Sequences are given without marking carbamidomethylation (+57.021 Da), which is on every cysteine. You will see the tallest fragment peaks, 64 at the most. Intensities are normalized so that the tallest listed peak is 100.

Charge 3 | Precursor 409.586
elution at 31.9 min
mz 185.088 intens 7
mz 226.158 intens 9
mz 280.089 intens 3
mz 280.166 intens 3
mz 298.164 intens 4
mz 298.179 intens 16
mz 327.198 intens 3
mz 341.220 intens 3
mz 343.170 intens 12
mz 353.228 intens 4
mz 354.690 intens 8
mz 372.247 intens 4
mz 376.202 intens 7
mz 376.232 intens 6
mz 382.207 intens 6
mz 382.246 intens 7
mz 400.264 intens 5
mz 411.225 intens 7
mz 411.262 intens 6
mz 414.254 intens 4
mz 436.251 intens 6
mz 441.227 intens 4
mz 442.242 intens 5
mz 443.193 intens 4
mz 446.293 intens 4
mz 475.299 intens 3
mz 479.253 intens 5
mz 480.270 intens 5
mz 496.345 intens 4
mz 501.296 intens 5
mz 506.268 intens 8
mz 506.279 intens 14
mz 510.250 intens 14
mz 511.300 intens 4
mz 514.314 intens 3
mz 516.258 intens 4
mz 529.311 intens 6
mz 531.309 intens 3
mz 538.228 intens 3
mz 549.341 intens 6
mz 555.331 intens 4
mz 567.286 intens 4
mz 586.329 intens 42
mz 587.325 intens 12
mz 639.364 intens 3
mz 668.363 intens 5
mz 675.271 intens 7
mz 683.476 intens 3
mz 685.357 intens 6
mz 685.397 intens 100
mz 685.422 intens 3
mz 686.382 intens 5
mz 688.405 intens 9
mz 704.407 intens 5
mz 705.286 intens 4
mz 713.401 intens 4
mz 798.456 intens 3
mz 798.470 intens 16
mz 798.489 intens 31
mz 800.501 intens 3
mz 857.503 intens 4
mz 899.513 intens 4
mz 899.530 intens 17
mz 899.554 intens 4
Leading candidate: ILTTIVGERPK
Estimated probability: 0.99
Modifications: none
Elemental formula: C55H99N15O16
Backbone bonds with an ion: 6 of 10
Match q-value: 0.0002
Protein's organism: Candidatus Lokiarchaeum
Observed mass: 1225.736 Da
Residues the ladder does not order: I1-T3, R9-K11
Ions assigned:
400.264: y3
529.311: y4
586.329: y5
685.397: y6
798.489: y7
899.530: y8
511.300: y4-18
668.363: y6-17
411.262: b4-18
343.170: internal GER
442.242: internal VGER

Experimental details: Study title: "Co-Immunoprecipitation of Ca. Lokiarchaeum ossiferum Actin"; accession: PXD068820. Sample: Candidatus Lokiarchaeum ossiferum. Recorded for this sample: material: formaldehyde-crosslinked cell lysate; treatment: anti-Lokiactin antibody pull-down; extract: immunoprecipitation, on-bead digest. The proteins underwent trypsin digestion. For these measurements the instrument was timsTOF HT.